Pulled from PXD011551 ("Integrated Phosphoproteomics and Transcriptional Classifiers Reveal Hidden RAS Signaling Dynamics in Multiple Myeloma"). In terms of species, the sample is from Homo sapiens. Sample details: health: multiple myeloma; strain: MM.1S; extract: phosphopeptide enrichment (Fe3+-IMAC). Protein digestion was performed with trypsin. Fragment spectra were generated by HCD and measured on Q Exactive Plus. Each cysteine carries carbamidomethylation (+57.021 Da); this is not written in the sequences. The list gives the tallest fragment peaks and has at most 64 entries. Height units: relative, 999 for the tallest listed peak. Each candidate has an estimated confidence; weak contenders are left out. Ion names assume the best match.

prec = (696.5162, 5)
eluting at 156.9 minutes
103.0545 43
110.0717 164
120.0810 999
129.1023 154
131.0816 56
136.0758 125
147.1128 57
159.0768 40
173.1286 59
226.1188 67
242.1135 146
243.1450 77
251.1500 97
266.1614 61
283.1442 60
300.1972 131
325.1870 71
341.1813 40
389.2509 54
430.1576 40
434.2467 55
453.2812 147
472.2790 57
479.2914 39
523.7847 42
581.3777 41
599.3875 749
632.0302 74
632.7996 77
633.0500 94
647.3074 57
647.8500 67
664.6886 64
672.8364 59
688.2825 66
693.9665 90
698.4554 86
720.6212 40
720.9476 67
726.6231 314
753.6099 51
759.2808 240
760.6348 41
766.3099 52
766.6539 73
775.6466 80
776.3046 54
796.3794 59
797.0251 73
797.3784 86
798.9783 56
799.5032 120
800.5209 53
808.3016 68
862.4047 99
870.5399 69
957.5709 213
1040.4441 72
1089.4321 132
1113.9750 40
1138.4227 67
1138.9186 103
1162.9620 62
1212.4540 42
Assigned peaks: y1 +K (147.1128) | y3 +NK (389.2509) | y5 +PL (599.3875) | y5^2 (300.1972) | y6 +V (698.4554) | y7 +T (799.5032) | y8 +A (870.5399) | y9 +S (957.5709) | y9^2 (479.2914) | b2 +HK (266.1614) | b7^2 (434.2467) | b11^2 (672.8364) | b17^3 (720.9476) | b18^2 +D (1138.4227) | b18^3 (759.2808) | b19^3 +F (808.3016) | y1-H2O (129.1023) | b18-H3PO4^2 (1089.4321) | b19-H3PO4^2 (1162.9620) | internal SA-CO (131.0816) | internal SA (159.0768) | internal NK (243.1450) | internal PLN (325.1870) | internal PLNK (453.2812) | immonium H (110.0717) | immonium F (120.0810) | immonium Y (136.0758) | b18^2+i (1138.9186)
Plausible peptides:
1) HKKPVNYSQFDHS[+79.9663]DS[+79.9663]DDDFVSATVPLNKK (55%)
2) HKKPVNYS[+79.9663]QFDHS[+79.9663]DSDDDFVSATVPLNKK (15%)
3) HKKPVNYS[+79.9663]QFDHSDS[+79.9663]DDDFVSATVPLNKK (10%)
These differ only in where the modification sits.